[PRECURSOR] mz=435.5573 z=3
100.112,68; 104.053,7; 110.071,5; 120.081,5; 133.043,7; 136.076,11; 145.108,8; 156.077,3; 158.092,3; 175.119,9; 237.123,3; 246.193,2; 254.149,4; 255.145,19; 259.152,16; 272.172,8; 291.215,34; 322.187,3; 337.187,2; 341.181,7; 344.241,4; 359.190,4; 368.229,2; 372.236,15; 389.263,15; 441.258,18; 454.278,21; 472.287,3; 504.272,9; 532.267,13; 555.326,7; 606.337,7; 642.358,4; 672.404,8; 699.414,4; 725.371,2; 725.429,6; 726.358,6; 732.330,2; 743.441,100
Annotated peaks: 291.215 (y1) | 454.278 (y2) | 555.326 (y3) | 642.358 (y4) | 259.152 (b1) | 372.236 (b2) | 532.267 (b3) | 732.330 (b5-H2O) | 344.241 (a2) | 504.272 (a3) | 104.053 (imm(M)) | 133.043 (imm(C(cam))) | 136.076 (imm(Y)) | 145.108 (intact tag)
Sequence: (itraq4)-NLC(cam)MSTYK(itraq4)
P(correct): 99%
Runners-up: nothing close
Explained intensity: 33%; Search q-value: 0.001; Source protein: Cilia- and flagella-associated protein 95 (Cfap95, Q9CQC3); Organism: Mus musculus; Neutral mass: 1303.650 Da; Order taken from the database: none

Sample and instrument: The sample analysed here came from Mus musculus. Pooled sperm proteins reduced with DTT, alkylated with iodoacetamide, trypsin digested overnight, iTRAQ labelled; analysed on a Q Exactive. The sample: material: sperm; itraq mix: Cmtm4 knockout and wild type. Proteins were digested with trypsin. Data were collected on Q Exactive.